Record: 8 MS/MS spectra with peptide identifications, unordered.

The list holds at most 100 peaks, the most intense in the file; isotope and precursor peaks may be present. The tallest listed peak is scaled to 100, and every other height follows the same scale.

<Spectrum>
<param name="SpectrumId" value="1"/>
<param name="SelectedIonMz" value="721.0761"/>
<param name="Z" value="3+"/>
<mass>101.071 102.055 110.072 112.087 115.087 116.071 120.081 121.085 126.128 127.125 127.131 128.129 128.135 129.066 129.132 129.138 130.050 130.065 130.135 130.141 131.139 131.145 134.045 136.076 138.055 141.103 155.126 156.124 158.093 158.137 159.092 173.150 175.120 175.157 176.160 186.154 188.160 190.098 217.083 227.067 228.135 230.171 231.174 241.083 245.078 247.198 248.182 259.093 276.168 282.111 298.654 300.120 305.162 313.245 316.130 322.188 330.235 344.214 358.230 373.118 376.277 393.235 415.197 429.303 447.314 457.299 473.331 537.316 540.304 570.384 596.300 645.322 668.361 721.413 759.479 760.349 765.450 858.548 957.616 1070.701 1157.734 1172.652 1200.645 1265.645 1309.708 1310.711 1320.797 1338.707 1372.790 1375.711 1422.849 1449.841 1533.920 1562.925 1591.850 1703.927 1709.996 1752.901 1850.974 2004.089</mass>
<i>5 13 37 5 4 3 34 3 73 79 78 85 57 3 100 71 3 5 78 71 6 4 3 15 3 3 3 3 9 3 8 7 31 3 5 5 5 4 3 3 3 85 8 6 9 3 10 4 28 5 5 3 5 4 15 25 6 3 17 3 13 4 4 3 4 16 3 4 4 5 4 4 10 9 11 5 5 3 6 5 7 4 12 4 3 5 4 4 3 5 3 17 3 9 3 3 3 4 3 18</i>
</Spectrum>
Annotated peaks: 101.07 is imm(Q), 102.06 is imm(E), 112.09 is imm(R-17), 120.08 is imm(F), 121.09 is imm(F) 13C, 126.13 is tag reporter, 127.13 is tag reporter, 127.13 is tag reporter, 128.13 is tag reporter, 128.14 is tag reporter, 129.13 is tag reporter, 129.14 is tag reporter, 130.14 is tag reporter, 130.14 is tag reporter, 131.14 is tag reporter, 131.15 is tag reporter, 136.08 is imm(Y), 158.09 is y1-17, 175.12 is y1, 230.17 is tag ion, 231.17 is tag ion 13C, 305.16 is y2-17, 322.19 is y2, 330.24 is a1, 358.23 is b1, 429.30 is a2, 457.30 is b2, 570.38 is b3, 1157.73 is b6, 1320.80 is b7, 1449.84 is b8, 1562.93 is b9, 1703.93 is y11, 1710.00 is b10
Peptide call: (tmt)-QVITK(tmt)EYELFEFR as its M+1 isotope [99%]

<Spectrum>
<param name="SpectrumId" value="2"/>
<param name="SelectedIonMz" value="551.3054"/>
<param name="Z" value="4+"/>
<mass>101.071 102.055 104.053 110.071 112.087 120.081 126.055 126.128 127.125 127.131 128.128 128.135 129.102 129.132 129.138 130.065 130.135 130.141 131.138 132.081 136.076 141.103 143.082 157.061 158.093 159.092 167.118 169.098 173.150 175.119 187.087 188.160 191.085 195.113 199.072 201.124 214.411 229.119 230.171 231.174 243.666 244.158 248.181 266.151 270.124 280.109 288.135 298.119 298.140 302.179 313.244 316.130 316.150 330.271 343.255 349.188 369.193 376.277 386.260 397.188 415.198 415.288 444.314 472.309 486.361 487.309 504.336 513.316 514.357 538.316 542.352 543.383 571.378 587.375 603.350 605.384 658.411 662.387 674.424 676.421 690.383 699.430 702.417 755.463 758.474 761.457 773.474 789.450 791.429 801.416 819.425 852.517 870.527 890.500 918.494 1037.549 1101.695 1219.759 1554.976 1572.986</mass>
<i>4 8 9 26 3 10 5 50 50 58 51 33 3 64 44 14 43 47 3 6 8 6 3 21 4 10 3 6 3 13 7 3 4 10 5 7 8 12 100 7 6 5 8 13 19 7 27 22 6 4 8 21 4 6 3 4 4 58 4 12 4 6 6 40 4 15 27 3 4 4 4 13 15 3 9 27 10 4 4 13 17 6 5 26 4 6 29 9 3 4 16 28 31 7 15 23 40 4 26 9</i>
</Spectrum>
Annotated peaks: 101.07 is imm(Q), 102.06 is a1, 104.05 is imm(M), 126.13 is tag reporter, 127.13 is tag reporter, 127.13 is tag reporter, 128.13 is tag reporter, 128.14 is tag reporter, 129.13 is tag reporter, 129.14 is tag reporter, 130.14 is tag reporter, 130.14 is tag reporter, 131.14 is tag reporter, 159.09 is imm(W), 230.17 is tag ion, 231.17 is tag ion 13C, 244.16 is y2-17^2, 266.15 is int. PPA, 288.14 is a2, 298.12 is b2-18, 298.14 is int. VES-18, 316.13 is b2, 316.15 is int. VES, 376.28 is y1, 397.19 is b3-18, 415.20 is b3, 472.31 is int. GGK(tmt), 487.31 is y2-17, 504.34 is y2, 514.36 is int. GK(tmt)V, 571.38 is int. GGK(tmt)V, 587.38 is y3-18, 603.35 is int. MGGK(tmt), 605.38 is y3, 658.41 is y4-18, 676.42 is y4, 755.46 is y5-18, 773.47 is y5, 852.52 is y6-18, 870.53 is y6
Peptide call: EWVESMGGK(tmt)VPPATQK(tmt) [99%]

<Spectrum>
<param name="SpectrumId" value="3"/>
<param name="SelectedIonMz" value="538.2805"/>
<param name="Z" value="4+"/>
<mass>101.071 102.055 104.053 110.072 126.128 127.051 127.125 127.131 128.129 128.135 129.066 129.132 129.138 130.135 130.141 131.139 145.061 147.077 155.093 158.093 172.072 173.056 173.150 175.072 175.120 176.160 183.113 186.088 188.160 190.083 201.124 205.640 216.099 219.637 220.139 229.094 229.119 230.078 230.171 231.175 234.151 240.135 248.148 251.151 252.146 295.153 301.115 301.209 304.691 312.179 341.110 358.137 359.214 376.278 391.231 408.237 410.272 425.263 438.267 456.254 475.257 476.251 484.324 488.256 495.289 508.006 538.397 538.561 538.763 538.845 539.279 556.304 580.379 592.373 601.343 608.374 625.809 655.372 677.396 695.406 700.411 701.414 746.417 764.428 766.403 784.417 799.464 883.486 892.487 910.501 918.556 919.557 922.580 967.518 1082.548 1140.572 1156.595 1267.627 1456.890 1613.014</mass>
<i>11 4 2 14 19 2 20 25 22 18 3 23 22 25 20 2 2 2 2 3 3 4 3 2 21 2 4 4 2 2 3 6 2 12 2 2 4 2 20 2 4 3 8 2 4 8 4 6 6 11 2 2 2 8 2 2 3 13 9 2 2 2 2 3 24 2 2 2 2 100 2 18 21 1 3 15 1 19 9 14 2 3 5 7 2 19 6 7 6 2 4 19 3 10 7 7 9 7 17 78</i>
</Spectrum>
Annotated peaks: 101.07 is imm(Q), 102.06 is imm(E), 104.05 is imm(M), 110.07 is imm(H), 126.13 is tag reporter, 127.13 is tag reporter, 127.13 is tag reporter, 128.13 is tag reporter, 128.14 is tag reporter, 129.13 is tag reporter, 129.14 is tag reporter, 130.14 is tag reporter, 130.14 is tag reporter, 131.14 is tag reporter, 145.06 is int. GN(deam)-28, 147.08 is int. SS-28, 158.09 is y1-17, 173.06 is int. GN(deam), 175.07 is int. SS, 175.12 is y1, 183.11 is int. IS-18, 186.09 is int. QG, 201.12 is int. IS, 216.10 is int. SQ, 219.64 is b2^2, 220.14 is b2^2 13C, 229.12 is int. VE, 230.08 is int. GN(deam)G, 230.17 is tag ion, 231.18 is tag ion 13C, 248.15 is b3^2, 251.15 is int. LH, 295.15 is y2-17, 301.12 is int. QGN(deam), 301.21 is b1, 304.69 is b4^2, 312.18 is y2, 358.14 is int. QGN(deam)G, 408.24 is y3-17, 410.27 is a2, 425.26 is y3, 438.27 is b2, 475.26 is b8-18^2, 495.29 is b3, 556.30 is y4, 580.38 is a4, 608.37 is b4, 625.81 is b11-17^2, 655.37 is y5, 677.40 is b5-18, 695.41 is b5, 764.43 is b6-18, 766.40 is y6-18, 784.42 is y6, 883.49 is y7, 892.49 is b7-18, 910.50 is b7, 967.52 is b8, 1082.55 is b9, 1267.63 is b11
Peptide call: (tmt)-AHGISSQGN(deam)GQVEVMLHR [90%]

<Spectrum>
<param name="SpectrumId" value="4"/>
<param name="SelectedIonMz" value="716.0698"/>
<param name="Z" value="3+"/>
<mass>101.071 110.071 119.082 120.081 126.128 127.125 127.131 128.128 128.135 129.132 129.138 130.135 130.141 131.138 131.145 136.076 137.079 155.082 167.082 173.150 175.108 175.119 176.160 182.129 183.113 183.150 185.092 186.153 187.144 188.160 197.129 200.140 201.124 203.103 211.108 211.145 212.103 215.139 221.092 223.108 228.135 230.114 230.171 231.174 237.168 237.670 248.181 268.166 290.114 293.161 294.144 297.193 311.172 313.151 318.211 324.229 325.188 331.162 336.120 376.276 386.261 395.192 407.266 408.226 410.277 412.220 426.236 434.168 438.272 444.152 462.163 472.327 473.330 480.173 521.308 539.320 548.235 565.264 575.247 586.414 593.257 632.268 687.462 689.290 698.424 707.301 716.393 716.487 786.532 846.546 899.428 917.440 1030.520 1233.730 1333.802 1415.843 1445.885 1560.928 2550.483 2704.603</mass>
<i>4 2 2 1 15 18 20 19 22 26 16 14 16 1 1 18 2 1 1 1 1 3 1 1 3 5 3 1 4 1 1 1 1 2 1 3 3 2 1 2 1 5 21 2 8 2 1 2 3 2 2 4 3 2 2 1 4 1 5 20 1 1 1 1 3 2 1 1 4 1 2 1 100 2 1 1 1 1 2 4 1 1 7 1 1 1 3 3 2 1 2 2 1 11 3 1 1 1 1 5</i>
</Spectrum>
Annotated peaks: 101.07 is imm(Q), 126.13 is tag reporter, 127.13 is tag reporter, 127.13 is tag reporter, 128.13 is tag reporter, 128.14 is tag reporter, 129.13 is tag reporter, 129.14 is tag reporter, 130.14 is tag reporter, 130.14 is tag reporter, 131.14 is tag reporter, 131.15 is tag reporter, 136.08 is imm(Y), 137.08 is imm(Y) 13C, 155.08 is int. GP, 175.11 is int. TT-28, 183.11 is int. VT-18, 183.15 is int. PI-28, 185.09 is int. TT-18, 187.14 is int. IT-28, 197.13 is int. IT-18, 200.14 is int. QV-28, 201.12 is int. VT, 203.10 is int. TT, 211.15 is int. PI, 212.10 is int. GGP, 215.14 is int. IT, 221.09 is int. YG, 228.14 is int. QV, 230.11 is int. TQ, 230.17 is tag ion, 231.17 is tag ion 13C, 237.17 is y2^2, 237.67 is y2^2 13C, 268.17 is int. GPI, 290.11 is b3-18, 313.15 is int. TTQ-18, 324.23 is int. PII, 325.19 is int. LGGP, 331.16 is int. TTQ, 336.12 is int. YGD, 376.28 is y1, 462.16 is b5-18, 473.33 is y2, 480.17 is b5, 565.26 is a6, 575.25 is b6-18, 586.41 is y3, 593.26 is b6, 632.27 is b7-18, 687.46 is y4, 689.29 is b8-18, 707.30 is b8, 786.53 is y5, 899.43 is b10-18, 917.44 is b10, 1030.52 is b11
Peptide call: GSYGDLGGPIITTQVTIPK(tmt) [99%]

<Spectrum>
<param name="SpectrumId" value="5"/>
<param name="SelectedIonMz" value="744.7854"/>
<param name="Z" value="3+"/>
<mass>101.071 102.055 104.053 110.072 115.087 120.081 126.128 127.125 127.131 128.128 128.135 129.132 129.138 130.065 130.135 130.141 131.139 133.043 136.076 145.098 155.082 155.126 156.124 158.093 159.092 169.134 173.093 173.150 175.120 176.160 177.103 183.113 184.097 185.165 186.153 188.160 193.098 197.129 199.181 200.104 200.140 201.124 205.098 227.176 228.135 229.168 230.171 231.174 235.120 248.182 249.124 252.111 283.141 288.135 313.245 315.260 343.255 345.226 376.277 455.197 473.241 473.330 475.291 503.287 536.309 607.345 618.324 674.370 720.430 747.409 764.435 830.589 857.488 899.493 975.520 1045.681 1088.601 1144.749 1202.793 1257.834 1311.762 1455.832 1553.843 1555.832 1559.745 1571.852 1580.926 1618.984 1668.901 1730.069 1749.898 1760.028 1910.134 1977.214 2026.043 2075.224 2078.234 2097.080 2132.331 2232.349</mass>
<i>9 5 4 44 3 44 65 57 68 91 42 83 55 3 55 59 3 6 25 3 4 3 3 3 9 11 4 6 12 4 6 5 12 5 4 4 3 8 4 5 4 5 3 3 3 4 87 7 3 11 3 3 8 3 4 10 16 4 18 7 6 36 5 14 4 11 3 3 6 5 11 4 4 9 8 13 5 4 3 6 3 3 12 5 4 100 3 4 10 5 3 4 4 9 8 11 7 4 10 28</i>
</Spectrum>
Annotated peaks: 101.07 is imm(Q), 120.08 is imm(F), 126.13 is tag reporter, 127.13 is tag reporter, 127.13 is tag reporter, 128.13 is tag reporter, 128.14 is tag reporter, 129.13 is tag reporter, 129.14 is tag reporter, 130.14 is tag reporter, 130.14 is tag reporter, 131.14 is tag reporter, 133.04 is imm(C(cam)), 230.17 is tag ion, 231.17 is tag ion 13C, 315.26 is a1, 343.26 is b1, 376.28 is y1, 473.24 is int. PFK(succ), 473.33 is y2, 475.29 is a2, 503.29 is b2, 747.41 is b4, 830.59 is y3, 975.52 is b5, 1045.68 is y5, 1088.60 is b6, 1144.75 is y6, 1257.83 is y7, 1730.07 is y10, 1760.03 is b10, 2232.35 is prec
Peptide call: (tmt)-LC(cam)PFK(succ)LVSQK(tmt)PK(tmt) [90%]

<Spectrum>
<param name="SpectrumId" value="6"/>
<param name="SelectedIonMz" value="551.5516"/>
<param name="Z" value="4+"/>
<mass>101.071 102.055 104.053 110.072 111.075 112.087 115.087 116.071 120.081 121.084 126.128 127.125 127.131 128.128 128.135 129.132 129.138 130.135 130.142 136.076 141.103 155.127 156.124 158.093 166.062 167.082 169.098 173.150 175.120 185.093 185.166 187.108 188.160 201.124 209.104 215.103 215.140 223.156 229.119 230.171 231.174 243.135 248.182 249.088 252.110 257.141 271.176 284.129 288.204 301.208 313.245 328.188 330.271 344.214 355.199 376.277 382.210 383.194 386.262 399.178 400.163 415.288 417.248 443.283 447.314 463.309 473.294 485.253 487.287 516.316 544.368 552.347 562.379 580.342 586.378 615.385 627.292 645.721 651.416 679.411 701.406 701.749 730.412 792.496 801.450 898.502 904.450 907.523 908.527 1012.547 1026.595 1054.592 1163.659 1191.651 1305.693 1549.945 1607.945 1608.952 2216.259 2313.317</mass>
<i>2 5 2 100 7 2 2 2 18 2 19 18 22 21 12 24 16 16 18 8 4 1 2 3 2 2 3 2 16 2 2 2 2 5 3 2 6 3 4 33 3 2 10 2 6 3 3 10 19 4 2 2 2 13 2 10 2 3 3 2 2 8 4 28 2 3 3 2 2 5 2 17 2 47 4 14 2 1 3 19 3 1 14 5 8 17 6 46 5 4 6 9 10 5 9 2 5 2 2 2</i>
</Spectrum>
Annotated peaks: 102.06 is imm(E), 110.07 is imm(H), 111.08 is imm(H) 13C, 112.09 is imm(R-17), 120.08 is imm(F), 121.08 is imm(F) 13C, 126.13 is tag reporter, 127.13 is tag reporter, 127.13 is tag reporter, 128.13 is tag reporter, 128.14 is tag reporter, 129.13 is tag reporter, 129.14 is tag reporter, 130.14 is tag reporter, 130.14 is tag reporter, 141.10 is int. PA-28, 158.09 is y1-17, 169.10 is int. PA, 175.12 is y1, 187.11 is int. DV-28, 201.12 is int. ID-28, 215.10 is int. DV, 215.14 is int. EI-28, 229.12 is int. ID, 230.17 is tag ion, 231.17 is tag ion 13C, 243.14 is int. EI, 252.11 is int. HN, 271.18 is y2-17, 288.20 is y2, 328.19 is int. VID, 344.21 is b1, 383.19 is int. PADV, 399.18 is int. FHN, 400.16 is int. DFH, 415.29 is a2, 417.25 is y3, 443.28 is b2, 516.32 is y4, 580.34 is b3, 615.39 is y5, 651.42 is a4, 679.41 is b4, 730.41 is y6, 792.50 is b5, 801.45 is y7, 898.50 is y8, 907.52 is b6, 908.53 is b6 13C, 1012.55 is y9, 1026.60 is a7, 1054.59 is b7, 1163.66 is a8, 1191.65 is b8, 1305.69 is b9
Peptide call: (tmt)-NVHVIDFHNPADVVEIR [99%]

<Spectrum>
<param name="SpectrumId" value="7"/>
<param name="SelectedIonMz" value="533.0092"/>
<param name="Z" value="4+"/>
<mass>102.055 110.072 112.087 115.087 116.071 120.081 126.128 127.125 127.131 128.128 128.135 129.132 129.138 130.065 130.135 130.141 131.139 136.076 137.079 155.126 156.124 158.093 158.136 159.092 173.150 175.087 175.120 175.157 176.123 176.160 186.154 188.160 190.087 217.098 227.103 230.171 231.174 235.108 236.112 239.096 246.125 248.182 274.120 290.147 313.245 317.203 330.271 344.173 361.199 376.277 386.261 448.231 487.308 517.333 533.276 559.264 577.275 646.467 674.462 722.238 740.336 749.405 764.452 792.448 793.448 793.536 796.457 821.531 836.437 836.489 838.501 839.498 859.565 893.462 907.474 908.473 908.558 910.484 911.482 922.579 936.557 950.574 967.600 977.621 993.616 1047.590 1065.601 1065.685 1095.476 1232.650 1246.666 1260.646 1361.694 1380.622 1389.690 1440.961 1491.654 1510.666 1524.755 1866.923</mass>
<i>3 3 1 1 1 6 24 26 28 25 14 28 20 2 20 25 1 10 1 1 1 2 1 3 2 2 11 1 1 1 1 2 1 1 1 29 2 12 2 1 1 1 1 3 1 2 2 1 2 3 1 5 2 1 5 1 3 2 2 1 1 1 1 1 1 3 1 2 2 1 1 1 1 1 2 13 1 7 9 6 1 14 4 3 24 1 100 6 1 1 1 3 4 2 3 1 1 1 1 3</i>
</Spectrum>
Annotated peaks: 102.06 is imm(E), 112.09 is imm(R-17), 120.08 is imm(F), 126.13 is tag reporter, 127.13 is tag reporter, 127.13 is tag reporter, 128.13 is tag reporter, 128.14 is tag reporter, 129.13 is tag reporter, 129.14 is tag reporter, 130.14 is tag reporter, 130.14 is tag reporter, 131.14 is tag reporter, 136.08 is imm(Y), 137.08 is imm(Y) 13C, 158.09 is y1-17, 159.09 is imm(W), 175.12 is y1, 176.12 is y1 13C, 230.17 is tag ion, 231.17 is tag ion 13C, 235.11 is a2, 236.11 is a2 13C, 344.17 is y2-17, 361.20 is y2, 448.23 is y3, 559.26 is y4-18, 577.28 is y4, 740.34 is y5, 749.41 is b4, 1095.48 is y8, 1232.65 is a8, 1260.65 is b8, 1361.69 is a9, 1380.62 is y10, 1389.69 is b9, 1491.65 is y11-18, 1866.92 is y12
Peptide call: DFK(tmt)EERPEEYESWR [99%]

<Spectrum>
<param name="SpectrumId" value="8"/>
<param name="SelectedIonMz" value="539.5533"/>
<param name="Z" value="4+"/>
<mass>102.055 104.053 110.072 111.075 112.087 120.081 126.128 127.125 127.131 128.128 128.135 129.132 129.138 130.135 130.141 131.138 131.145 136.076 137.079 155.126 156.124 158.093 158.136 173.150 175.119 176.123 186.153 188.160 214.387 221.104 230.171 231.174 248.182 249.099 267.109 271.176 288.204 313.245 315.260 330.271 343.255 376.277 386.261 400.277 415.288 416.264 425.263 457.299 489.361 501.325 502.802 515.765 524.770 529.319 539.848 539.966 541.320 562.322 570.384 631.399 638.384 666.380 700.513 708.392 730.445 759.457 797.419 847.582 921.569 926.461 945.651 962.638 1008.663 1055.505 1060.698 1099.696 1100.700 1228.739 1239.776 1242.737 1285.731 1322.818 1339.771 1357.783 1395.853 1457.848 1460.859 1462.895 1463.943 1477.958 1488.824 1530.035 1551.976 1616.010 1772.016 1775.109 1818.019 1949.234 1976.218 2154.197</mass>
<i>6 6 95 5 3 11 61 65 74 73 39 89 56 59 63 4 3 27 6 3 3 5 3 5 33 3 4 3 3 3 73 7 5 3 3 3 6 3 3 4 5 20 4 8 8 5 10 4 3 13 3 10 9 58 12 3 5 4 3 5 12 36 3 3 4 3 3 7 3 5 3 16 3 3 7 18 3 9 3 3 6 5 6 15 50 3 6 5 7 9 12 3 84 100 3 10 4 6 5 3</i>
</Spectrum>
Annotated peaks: 102.06 is imm(E), 104.05 is imm(M), 110.07 is imm(H), 111.08 is imm(H) 13C, 112.09 is imm(R-17), 120.08 is imm(F), 126.13 is tag reporter, 127.13 is tag reporter, 127.13 is tag reporter, 128.13 is tag reporter, 128.14 is tag reporter, 129.13 is tag reporter, 129.14 is tag reporter, 130.14 is tag reporter, 130.14 is tag reporter, 131.14 is tag reporter, 131.15 is tag reporter, 158.09 is y1-17, 175.12 is y1, 176.12 is y1 13C, 230.17 is tag ion, 231.17 is tag ion 13C, 271.18 is y2-17, 288.20 is y2, 315.26 is a1, 343.26 is b1, 400.28 is b2, 501.33 is a3, 529.32 is b3, 638.38 is a4, 666.38 is b4, 797.42 is b5, 926.46 is b6, 962.64 is y6, 1055.51 is b7, 1099.70 is y7, 1100.70 is y7 13C, 1228.74 is y8, 1339.77 is y9-18, 1357.78 is y9, 1488.82 is y10, 2154.20 is prec
Peptide call: (tmt)-IGEHMEEHGIK(tmt)FIR as its M+1 isotope [99%]

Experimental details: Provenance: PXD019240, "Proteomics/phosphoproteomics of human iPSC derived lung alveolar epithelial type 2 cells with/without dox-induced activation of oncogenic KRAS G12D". Species sampled: Homo sapiens. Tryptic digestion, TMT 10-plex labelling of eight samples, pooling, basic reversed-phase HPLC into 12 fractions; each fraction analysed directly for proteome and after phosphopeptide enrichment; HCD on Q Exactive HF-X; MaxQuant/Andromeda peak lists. The proteins underwent trypsin digestion. Mass spectrometer used: Q Exactive HF-X. Multiply charged fragments may be listed at their singly charged m/z, since the data were charge-deconvoluted.